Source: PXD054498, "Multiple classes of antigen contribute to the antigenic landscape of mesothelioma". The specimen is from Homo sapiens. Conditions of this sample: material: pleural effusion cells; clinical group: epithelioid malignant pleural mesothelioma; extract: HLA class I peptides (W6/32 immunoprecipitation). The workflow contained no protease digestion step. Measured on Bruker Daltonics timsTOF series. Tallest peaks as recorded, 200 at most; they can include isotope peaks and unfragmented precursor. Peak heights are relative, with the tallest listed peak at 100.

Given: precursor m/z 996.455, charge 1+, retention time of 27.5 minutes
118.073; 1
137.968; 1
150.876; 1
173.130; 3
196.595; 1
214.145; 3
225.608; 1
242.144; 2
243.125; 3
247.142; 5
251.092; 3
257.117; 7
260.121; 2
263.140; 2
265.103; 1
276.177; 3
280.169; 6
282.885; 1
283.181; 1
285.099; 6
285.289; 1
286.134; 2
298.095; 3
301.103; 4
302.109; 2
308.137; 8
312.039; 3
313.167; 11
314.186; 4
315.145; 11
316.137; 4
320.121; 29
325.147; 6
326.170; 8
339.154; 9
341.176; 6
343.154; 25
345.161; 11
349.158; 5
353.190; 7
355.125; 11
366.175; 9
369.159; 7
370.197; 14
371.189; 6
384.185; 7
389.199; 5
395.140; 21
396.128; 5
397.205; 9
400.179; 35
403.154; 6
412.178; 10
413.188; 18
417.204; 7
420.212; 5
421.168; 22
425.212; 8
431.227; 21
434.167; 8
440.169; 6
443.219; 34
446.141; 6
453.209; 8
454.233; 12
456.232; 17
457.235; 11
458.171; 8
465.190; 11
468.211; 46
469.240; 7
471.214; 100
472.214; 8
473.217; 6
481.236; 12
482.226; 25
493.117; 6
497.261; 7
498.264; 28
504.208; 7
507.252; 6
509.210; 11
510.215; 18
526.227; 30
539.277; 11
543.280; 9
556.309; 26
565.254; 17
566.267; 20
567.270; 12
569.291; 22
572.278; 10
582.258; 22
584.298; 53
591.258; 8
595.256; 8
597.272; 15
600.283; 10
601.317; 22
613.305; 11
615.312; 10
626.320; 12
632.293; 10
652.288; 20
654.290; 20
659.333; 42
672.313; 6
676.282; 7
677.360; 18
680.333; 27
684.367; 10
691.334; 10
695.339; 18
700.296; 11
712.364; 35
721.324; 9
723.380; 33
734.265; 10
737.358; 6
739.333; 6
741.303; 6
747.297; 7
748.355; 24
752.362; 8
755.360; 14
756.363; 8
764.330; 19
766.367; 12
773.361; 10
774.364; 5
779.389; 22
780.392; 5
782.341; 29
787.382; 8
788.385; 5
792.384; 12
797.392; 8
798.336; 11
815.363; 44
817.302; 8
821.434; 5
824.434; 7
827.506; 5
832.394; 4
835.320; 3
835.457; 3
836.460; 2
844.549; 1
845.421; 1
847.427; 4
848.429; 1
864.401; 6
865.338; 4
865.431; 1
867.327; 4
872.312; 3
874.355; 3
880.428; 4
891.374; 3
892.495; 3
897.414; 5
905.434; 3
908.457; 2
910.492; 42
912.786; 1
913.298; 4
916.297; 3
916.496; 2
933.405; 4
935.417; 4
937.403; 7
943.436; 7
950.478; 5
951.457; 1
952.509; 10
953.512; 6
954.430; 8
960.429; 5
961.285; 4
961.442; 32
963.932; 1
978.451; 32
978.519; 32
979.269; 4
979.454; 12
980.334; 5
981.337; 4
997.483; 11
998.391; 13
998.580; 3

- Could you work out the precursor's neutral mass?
  Neutral mass: 995.448 Da; formula: (m/z − 1.00728) × 1.

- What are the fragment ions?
  526.23 [y4+], 654.29 [y6+], 782.34 [y7+], 343.15 [b3+], 400.18 [b4+], 471.21 [b5+], 584.30 [b6+], 815.36 [b8+], 395.14 [y3-H2O+], 453.21 [b5-H2O+], 798.34 [b8-NH3+], 443.22 [a5+], 556.31 [a6+], 242.14 [internal-GAL], 257.12 [internal-QGA], 345.16 [internal-LQC], 472.21 [b5+ 13C]

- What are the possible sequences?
  DVQGALQCY
Reliability: strong, 90%
Alternatives: -

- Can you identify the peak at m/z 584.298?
  The ion b6+ accounts for m/z 584.298: the first 6 residues (DVQGAL), charge 1+.

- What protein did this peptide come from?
  UDP-N-acetylglucosamine--peptide N-acetylglucosaminyltransferase 110 kDa subunit (OGT, O15294), residues 410 to 418.

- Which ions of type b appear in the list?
  b3, b4, b5, b6 and b8.